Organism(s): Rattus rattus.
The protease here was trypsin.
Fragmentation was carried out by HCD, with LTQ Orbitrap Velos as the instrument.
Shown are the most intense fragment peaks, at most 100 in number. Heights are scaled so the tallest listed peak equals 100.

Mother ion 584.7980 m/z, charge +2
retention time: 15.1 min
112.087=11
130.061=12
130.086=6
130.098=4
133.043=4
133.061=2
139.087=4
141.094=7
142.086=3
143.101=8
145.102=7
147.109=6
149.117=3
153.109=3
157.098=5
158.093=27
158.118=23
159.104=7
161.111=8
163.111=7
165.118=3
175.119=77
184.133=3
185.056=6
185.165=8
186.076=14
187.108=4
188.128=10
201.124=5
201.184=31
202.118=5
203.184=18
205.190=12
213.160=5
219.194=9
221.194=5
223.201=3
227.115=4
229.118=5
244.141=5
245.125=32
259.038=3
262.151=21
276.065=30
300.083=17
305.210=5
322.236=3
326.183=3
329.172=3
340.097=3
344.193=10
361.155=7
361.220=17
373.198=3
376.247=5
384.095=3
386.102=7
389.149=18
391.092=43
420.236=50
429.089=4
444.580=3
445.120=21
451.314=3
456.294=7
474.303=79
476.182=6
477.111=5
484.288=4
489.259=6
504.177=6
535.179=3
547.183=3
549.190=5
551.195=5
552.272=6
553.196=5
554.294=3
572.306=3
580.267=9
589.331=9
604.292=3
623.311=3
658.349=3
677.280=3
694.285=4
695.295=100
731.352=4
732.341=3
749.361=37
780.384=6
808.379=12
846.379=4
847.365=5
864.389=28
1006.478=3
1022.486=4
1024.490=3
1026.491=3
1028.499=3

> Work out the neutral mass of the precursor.
The value is 1167.581 Da, the product of (m/z − 1.00728) and 2.

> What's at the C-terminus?
R (arginine).

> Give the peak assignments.
112.087 imm R-NH3 | 133.043 imm C(cam) | 158.093 y(1)-NH3 | 175.119 y(1) | 185.165 internal IV-CO | 187.108 internal VS | 201.124 internal DI-CO | 213.160 internal IV | 229.118 internal DI | 244.141 y(2)-H2O | 245.125 y(2)-NH3 | 262.151 y(2) | 276.065 internal C[Carbamidomethyl]D | 305.210 intact tag | 344.193 y(3)-NH3 | 361.220 y(3) | 389.149 internal C[Carbamidomethyl]DI | 420.236 b(1) | 456.294 y(4)-H2O | 474.303 y(4) | 552.272 a(2) | 572.306 y(5)-NH3 | 580.267 b(2) | 589.331 y(5) | 677.280 b(3)-H2O | 695.295 b(3) | 731.352 y(6)-H2O | 732.341 y(6)-NH3 | 749.361 y(6) | 780.384 a(4) | 808.379 b(4)

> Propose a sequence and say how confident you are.
* [iTRAQ8plex]-DC[Carbamidomethyl]DIVSR [0.99]

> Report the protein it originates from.
Cytoplasmic linker associated protein 1 (Clasp1, F1LNQ9, Rattus norvegicus), residues 1251 to 1257.

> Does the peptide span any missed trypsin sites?
Missed sites: 0.

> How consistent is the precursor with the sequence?
The calculated m/z is 584.8003, so the error is -4.0 ppm.

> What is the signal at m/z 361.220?
It is y(3) at m/z 361.220: the last 3 residues (VSR), charge 1+.